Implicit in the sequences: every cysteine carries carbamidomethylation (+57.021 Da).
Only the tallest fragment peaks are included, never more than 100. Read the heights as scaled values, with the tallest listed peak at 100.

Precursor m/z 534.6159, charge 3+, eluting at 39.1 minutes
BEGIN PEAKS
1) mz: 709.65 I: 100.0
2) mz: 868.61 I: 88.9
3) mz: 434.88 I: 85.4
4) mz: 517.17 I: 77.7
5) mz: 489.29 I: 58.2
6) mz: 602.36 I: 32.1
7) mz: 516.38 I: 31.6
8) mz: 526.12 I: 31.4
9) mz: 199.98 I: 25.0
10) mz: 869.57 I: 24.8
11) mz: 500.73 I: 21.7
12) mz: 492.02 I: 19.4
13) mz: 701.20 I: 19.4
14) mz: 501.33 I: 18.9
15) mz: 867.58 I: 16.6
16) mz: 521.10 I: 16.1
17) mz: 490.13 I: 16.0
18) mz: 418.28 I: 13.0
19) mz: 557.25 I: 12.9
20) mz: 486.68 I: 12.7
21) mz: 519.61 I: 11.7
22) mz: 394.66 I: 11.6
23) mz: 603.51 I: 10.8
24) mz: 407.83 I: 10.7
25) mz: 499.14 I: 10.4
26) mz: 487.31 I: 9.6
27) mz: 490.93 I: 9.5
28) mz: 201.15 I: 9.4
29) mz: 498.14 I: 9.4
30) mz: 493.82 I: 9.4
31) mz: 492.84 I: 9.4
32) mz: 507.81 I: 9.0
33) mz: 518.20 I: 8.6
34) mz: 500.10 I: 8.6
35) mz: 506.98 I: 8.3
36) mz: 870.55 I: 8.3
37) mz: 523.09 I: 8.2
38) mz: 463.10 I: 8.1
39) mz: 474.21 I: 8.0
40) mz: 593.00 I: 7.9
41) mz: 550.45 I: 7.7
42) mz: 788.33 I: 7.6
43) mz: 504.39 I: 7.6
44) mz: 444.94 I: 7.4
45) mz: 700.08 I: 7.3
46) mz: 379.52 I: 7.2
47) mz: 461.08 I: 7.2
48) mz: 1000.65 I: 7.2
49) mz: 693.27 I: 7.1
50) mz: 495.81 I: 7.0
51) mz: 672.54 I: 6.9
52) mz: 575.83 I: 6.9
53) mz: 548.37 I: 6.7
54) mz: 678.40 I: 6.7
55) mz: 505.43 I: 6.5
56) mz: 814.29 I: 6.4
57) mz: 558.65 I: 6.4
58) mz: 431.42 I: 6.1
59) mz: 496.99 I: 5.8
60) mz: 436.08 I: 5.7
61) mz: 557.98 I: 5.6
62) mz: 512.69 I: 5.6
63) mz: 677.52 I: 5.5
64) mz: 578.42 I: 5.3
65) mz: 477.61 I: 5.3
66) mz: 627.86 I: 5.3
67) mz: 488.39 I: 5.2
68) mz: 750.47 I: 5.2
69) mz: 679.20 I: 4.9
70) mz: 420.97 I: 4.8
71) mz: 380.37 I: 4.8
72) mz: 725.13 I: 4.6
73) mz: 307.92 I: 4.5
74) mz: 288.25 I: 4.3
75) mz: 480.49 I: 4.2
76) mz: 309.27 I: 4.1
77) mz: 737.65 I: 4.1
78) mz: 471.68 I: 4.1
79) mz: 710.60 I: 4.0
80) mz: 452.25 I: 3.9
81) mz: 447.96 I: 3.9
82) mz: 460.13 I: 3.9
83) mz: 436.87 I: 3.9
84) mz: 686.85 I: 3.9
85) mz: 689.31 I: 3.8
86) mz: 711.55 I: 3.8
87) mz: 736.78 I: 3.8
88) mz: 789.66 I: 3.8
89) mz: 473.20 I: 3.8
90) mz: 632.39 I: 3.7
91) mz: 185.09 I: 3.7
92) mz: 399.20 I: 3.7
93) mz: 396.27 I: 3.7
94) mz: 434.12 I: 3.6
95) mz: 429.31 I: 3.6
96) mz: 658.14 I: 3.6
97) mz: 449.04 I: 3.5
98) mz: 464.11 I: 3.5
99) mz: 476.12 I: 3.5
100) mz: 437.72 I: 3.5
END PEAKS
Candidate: AISREQEWIASSPK
Probability: 90%
Modifications: none
Chemical formula: C70H112N20O23
Precursor mass error: +3.1 ppm
Intensity explained: 27%
Bonds covered: 6 of 13
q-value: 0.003
Peaks accounted for:
185.09	b2
394.66	y7 2+
407.83	b7 2+
418.28	y4
489.29	y5
490.13	y5 M+1
492.02	b8-H2O 2+
500.73	b8 2+
523.09	y9 2+
557.25	b5 or b9 2+
602.36	y6
603.51	y6 M+1
709.65	y12 2+
814.29	b7

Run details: Peptides were produced with trypsin as the protease. MS used: LTQ Orbitrap Elite. Expect fragment mass errors of up to 0.5 m/z.